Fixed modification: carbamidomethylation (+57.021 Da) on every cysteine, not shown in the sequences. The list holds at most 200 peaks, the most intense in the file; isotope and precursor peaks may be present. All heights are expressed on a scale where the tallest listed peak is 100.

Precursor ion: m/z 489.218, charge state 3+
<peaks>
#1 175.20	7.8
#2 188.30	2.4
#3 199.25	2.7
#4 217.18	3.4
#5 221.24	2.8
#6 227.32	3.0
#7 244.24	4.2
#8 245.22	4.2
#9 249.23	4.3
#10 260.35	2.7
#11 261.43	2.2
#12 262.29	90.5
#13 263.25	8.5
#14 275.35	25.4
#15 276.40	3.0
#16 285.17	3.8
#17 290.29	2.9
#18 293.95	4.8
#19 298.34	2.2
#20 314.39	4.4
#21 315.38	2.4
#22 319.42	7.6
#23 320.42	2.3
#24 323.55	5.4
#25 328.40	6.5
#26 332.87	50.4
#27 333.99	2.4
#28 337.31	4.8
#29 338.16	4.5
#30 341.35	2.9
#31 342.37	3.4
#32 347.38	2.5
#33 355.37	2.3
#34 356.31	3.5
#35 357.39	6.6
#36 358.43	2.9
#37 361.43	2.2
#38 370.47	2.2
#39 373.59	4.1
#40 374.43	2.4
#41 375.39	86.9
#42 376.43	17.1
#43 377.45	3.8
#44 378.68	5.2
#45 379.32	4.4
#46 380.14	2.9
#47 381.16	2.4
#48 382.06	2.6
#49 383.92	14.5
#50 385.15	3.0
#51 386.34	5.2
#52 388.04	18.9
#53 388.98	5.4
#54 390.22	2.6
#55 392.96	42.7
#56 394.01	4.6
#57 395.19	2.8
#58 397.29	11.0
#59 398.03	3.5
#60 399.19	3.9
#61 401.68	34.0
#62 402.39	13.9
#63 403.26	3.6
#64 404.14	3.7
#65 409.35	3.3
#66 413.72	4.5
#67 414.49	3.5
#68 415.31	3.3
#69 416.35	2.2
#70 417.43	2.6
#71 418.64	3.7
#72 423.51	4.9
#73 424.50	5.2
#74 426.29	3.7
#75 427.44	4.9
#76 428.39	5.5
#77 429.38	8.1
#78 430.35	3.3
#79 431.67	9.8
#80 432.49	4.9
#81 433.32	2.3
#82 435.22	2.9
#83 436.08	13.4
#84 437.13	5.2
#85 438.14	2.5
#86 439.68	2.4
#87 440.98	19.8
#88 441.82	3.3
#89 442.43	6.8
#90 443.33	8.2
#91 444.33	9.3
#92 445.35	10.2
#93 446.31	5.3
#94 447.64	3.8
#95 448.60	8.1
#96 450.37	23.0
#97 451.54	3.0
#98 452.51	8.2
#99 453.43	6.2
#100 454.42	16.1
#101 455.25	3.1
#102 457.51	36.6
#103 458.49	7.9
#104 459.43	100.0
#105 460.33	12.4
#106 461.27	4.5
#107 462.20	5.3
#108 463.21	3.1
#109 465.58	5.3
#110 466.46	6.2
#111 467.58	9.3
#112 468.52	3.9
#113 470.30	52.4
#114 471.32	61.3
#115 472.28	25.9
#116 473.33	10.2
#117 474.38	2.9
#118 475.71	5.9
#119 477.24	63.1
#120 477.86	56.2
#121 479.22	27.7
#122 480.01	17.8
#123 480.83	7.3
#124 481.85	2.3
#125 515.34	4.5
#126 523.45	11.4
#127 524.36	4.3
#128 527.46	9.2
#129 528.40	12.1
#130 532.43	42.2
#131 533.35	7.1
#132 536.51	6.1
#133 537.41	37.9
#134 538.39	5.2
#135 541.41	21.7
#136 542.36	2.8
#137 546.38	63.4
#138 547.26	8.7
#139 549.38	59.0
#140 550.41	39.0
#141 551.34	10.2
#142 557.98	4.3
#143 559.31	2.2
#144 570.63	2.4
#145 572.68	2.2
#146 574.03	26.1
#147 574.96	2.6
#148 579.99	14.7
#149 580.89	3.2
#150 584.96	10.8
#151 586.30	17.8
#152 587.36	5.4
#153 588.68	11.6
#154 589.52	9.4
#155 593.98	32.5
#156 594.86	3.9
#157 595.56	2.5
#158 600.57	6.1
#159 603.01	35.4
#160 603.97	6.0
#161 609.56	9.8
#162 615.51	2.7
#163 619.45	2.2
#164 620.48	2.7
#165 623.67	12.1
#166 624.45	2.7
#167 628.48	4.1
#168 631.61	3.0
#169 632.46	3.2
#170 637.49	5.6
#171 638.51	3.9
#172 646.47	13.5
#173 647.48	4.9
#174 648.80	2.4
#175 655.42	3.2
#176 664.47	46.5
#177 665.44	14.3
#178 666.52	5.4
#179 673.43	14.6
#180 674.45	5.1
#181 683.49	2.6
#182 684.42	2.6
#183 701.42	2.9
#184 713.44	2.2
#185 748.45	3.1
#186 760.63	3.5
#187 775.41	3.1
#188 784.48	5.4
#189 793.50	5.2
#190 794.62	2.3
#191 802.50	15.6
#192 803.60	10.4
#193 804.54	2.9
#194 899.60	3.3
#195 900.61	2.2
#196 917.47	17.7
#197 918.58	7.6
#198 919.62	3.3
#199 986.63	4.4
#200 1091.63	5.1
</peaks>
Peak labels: 175.20 is y1 +R | 262.29 is y2 +S | 603.01 is b12^2 | 646.47 is b13^2 +S | 593.98 is b12-H2O^2
Possible peptides: {"(ac)-M(ox)EGGGKPNSSSNSR": "very likely, 95%"}
Modifications: acetylation on the N-terminus and oxidation on M1 | Matched intensity: 8% | Backbone bonds with an ion: 2 of 13 | Source protein: Potassium/sodium hyperpolarization-activated cyclic nucleotide-gated channel 1 (HCN1, O60741) | Protein positions: 1-14 | Protein's organism: Homo sapiens

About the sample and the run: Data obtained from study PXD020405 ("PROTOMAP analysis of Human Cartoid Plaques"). Organism(s): Homo sapiens. Sample details: material: carotid atherosclerotic plaque tissue; clinical group: carotid atherosclerosis; method: SDS-PAGE in-gel tryptic digest, label-free LC-MS/MS; fraction: gel band 20. Peptides were produced with trypsin as the protease. The peptide ions were fragmented by CID. Low-resolution MS/MS; allow 0.5 m/z on fragment masses.